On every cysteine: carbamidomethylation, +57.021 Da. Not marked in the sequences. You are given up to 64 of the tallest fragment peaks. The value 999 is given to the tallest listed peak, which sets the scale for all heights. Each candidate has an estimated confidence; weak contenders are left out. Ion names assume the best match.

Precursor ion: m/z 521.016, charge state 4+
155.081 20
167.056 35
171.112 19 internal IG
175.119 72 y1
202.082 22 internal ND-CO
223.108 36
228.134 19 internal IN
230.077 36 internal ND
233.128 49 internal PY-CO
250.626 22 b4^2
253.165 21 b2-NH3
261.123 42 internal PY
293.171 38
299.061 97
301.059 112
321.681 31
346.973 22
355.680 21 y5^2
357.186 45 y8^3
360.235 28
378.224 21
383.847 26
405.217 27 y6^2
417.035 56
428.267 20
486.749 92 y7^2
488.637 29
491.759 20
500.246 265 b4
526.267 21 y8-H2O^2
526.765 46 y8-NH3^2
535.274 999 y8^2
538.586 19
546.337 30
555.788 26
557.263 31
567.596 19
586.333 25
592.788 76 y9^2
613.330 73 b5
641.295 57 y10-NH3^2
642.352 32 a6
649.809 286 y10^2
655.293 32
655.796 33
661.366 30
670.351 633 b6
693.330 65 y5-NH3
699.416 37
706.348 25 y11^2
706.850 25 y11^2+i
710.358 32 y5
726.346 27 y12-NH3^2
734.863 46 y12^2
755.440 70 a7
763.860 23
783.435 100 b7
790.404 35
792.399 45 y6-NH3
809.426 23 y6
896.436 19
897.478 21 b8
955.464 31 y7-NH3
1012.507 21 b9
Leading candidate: LRDDIGINDPYVSYRER (prob. 99%)
Modifications: none
Formula: C90H141N27O30
Share of listed intensity explained: 79%
Bonds covered: 10 of 16
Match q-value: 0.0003
Neutral mass: 2080.035 Da
Order not shown by the fragments: L1-D4, S13-E16

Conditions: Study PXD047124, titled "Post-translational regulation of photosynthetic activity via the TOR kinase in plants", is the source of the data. The sample is from Nicotiana benthamiana. Sample conditions: material: leaf; treatment: vehicle (DMSO). Enzyme: trypsin. Note that the data were acquired on Q Exactive with HCD fragmentation.